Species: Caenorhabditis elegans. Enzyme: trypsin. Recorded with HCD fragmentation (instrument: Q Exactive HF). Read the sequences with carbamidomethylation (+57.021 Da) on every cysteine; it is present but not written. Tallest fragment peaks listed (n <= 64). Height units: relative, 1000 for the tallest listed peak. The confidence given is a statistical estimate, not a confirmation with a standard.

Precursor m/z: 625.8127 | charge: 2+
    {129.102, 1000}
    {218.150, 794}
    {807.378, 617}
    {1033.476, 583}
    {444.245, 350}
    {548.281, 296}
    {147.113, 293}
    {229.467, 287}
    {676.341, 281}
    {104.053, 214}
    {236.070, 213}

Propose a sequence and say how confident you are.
{"RIYDQMPEAK": "99%"}

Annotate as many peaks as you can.
104.053 (imm M), 129.102 (y1-18), 147.113 (y1), 218.150 (y2), 444.245 (y4), 548.281 (b4), 676.341 (b5), 807.378 (b6), 1033.476 (b8)

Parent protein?
Probable NADH dehydrogenase [ubiquinone] iron-sulfur protein 7, mitochondrial (nduf-7, Q94360), residues 122 to 131.

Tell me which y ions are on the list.
y1, y2 and y4.

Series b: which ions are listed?
b4, b5, b6 and b8.